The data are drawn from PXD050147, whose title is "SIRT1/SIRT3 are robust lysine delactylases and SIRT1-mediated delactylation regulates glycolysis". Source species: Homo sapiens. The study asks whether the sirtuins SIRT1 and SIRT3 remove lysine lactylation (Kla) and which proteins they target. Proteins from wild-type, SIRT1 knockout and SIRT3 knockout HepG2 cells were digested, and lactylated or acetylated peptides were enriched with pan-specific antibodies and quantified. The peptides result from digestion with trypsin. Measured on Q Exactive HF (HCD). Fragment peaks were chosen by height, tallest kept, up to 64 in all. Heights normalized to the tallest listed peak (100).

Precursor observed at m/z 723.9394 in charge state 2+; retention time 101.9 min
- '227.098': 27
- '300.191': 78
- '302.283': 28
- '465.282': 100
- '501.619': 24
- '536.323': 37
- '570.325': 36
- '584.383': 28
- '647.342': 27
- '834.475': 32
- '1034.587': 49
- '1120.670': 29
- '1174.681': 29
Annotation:
465.282,y4
536.323,y5
834.475,y7
1034.587,y9
300.191,b3
647.342,y6-NH3
Top hit: SVLISLK[+42.0106]QAPLVH 0.90
Elemental formula: C67H115N17O18
Share of listed intensity explained: 62%
Backbone bonds with an ion: 5 of 12
Protein match: Clathrin light chain A (CLTA, P09496)
Stretches of unproven order: S1-L3, S5-L6, K7-Q8, P10-H13